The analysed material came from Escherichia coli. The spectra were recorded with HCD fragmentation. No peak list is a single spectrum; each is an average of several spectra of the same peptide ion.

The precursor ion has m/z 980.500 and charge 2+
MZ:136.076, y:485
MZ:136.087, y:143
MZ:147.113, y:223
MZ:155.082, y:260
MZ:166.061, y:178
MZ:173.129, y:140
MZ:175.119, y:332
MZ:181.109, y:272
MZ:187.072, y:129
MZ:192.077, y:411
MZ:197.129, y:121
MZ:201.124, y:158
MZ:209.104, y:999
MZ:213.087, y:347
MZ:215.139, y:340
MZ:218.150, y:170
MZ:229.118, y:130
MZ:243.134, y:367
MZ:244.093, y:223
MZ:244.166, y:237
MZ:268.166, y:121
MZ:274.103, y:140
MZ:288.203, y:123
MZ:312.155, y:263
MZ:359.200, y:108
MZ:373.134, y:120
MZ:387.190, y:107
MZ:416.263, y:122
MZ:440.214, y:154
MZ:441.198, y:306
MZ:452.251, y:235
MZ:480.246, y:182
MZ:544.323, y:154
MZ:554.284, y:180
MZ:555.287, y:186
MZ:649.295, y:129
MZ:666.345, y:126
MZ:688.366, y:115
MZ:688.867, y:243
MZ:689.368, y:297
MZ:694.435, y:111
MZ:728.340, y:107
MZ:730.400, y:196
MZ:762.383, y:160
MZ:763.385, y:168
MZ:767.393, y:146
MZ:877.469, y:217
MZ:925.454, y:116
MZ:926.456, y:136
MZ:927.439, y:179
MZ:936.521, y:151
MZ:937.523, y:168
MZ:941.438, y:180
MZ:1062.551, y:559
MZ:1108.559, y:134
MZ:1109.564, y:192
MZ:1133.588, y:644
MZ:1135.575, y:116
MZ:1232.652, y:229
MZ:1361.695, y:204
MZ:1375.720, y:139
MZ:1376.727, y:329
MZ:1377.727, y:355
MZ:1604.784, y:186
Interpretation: ELLGGEEVAGQFWQQLR
Probability: 99%
Modified residues: none
Theoretical neutral mass: 1958.9850 Da
Protein: Glycolate oxidase subunit GlcE (glcE, P52073)
Protein positions: 229-245
Taxon: Escherichia coli
Residues the ladder does not order: E1-L2, G4-E6, G10-Q11
Identified fragments:
MZ:136.076, y:485, id:none
MZ:136.087, y:143, id:none
MZ:147.113, y:223, id:none
MZ:155.082, y:260, id:none
MZ:166.061, y:178, id:none
MZ:173.129, y:140, id:none
MZ:175.119, y:332, id:y1
MZ:181.109, y:272, id:none
MZ:187.072, y:129, id:none
MZ:192.077, y:411, id:none
MZ:197.129, y:121, id:none
MZ:201.124, y:158, id:none
MZ:209.104, y:999, id:none
MZ:213.087, y:347, id:none
MZ:215.139, y:340, id:a2
MZ:218.150, y:170, id:none
MZ:229.118, y:130, id:none
MZ:243.134, y:367, id:b2
MZ:244.093, y:223, id:internal-GGE
MZ:244.166, y:237, id:none
MZ:268.166, y:121, id:none
MZ:274.103, y:140, id:none
MZ:288.203, y:123, id:y2
MZ:312.155, y:263, id:none
MZ:359.200, y:108, id:none
MZ:373.134, y:120, id:internal-GGEE
MZ:387.190, y:107, id:none
MZ:416.263, y:122, id:y3
MZ:440.214, y:154, id:none
MZ:441.198, y:306, id:none
MZ:452.251, y:235, id:b5-H2O
MZ:480.246, y:182, id:none
MZ:544.323, y:154, id:y4
MZ:554.284, y:180, id:none
MZ:555.287, y:186, id:none
MZ:649.295, y:129, id:none
MZ:666.345, y:126, id:none
MZ:688.366, y:115, id:none
MZ:688.867, y:243, id:none
MZ:689.368, y:297, id:none
MZ:694.435, y:111, id:none
MZ:728.340, y:107, id:b7
MZ:730.400, y:196, id:y5
MZ:762.383, y:160, id:none
MZ:763.385, y:168, id:none
MZ:767.393, y:146, id:none
MZ:877.469, y:217, id:y6
MZ:925.454, y:116, id:none
MZ:926.456, y:136, id:none
MZ:927.439, y:179, id:none
MZ:936.521, y:151, id:none
MZ:937.523, y:168, id:none
MZ:941.438, y:180, id:none
MZ:1062.551, y:559, id:y8
MZ:1108.559, y:134, id:none
MZ:1109.564, y:192, id:none
MZ:1133.588, y:644, id:y9
MZ:1135.575, y:116, id:none
MZ:1232.652, y:229, id:y10
MZ:1361.695, y:204, id:y11
MZ:1375.720, y:139, id:none
MZ:1376.727, y:329, id:none
MZ:1377.727, y:355, id:none
MZ:1604.784, y:186, id:y14